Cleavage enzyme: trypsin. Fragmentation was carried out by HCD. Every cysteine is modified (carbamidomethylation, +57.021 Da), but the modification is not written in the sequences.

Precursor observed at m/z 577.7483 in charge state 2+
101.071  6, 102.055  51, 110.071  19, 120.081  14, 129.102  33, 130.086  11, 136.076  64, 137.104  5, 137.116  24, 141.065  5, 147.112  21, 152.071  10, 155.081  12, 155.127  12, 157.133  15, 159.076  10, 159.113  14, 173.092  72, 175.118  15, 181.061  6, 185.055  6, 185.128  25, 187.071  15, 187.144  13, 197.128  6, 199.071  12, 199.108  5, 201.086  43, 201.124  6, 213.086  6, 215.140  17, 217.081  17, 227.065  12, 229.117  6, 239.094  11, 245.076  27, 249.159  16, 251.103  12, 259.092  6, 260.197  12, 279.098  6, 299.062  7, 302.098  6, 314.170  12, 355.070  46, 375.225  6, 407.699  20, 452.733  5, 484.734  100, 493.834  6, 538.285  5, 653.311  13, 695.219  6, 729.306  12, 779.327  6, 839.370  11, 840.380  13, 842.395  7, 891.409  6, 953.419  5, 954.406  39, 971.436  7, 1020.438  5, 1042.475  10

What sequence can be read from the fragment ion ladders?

The precursor's neutral mass is 1153.482 Da, given m/z 577.7483 and charge 2+.

y series, read from the C-terminus, starting from water plus a proton (19.018):
y1 147.112: +128.094 = K
y2 260.197: +113.085 = L/I
y3 375.225: +115.028 = D
y4 538.285: +163.060 = Y
y5 653.311: +115.026 = a mass that would fit D
y7 839.370: +186.059 = a gap, perhaps A + D, or E + G
y8 954.406: +115.036 = D
Last y ion to MH+: 200.08 = a gap, perhaps A + E

Sequence with mass gaps: [200.08]D[186.059][115.026]YDLK. L = Leu or Ile.

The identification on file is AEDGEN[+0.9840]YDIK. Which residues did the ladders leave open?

The gap of 200.08 is AE, calculated 200.080.
The gap of 186.059 is GE, calculated 186.064.
The gap of 115.026 is N[+0.9840], calculated 115.027.
The whole peptide comes to 1153.478 Da, against 1153.482 measured.

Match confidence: 0.99
Peak assignments: 102.06 -> imm(E) | 129.10 -> y(1)-H2O | 130.09 -> y(1)-NH3 | 136.08 -> imm(Y) | 147.11 -> y(1) | 173.09 -> a(2) | 201.09 -> b(2) | 260.20 -> y(2) | 302.10 -> internal EDG | 375.23 -> y(3) | 538.29 -> y(4) | 653.31 -> y(5) | 839.37 -> y(7) | 954.41 -> y(8)